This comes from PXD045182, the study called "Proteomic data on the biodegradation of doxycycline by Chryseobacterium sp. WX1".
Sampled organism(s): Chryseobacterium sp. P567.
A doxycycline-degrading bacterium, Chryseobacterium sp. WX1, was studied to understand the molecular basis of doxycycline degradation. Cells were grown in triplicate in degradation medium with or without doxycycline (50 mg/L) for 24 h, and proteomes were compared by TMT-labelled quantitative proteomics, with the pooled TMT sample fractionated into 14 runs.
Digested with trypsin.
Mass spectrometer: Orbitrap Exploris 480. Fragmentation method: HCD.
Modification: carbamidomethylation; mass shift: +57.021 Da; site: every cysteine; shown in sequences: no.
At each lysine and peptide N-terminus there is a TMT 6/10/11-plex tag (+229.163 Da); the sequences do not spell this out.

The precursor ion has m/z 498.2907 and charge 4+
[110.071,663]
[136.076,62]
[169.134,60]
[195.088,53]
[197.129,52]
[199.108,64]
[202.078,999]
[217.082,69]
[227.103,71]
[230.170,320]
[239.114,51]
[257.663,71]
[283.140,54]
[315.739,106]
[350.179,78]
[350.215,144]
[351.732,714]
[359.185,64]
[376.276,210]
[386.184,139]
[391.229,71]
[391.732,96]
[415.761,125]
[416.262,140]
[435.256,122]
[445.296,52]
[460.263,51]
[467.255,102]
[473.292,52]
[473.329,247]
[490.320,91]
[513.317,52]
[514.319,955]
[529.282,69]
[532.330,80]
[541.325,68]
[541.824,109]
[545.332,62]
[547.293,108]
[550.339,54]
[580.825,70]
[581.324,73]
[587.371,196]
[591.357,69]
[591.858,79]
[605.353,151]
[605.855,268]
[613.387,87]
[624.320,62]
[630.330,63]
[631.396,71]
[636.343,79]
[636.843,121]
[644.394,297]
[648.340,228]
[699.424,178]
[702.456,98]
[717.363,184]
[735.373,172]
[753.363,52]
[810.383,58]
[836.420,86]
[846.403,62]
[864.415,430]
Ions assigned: [(376.276, "y1 +K"), (490.320, "y2 +N"), (587.371, "y3 +P"), (644.394, "y4 +G"), (391.229, "y5(2+) +H"), (580.825, "y9(2+)"), (702.456, "b2 +KN(+0.98)"), (351.732, "b2(2+)"), (415.761, "b3(2+) +Q"), (541.325, "b6(2+) +PPG"), (605.353, "b7(2+) +Q"), (473.292, "y2-NH3"), (636.343, "y10-NH3(2+)"), (283.140, "int(PGQ)"), (110.071, "imm. H"), (230.170, "cleaved tag"), (581.324, "y9(2+) isotope"), (636.843, "y10-NH3(2+) isotope")]
Top hit: KN(+0.98)QPPGQHGPNK
Match confidence: 99%
Not ruled out: none in contention
Mods: deamidation on N2
Calculated mass: 1989.1364 Da
Mass error: -1.4 ppm
Order taken from the database: K1-N2, P4-G6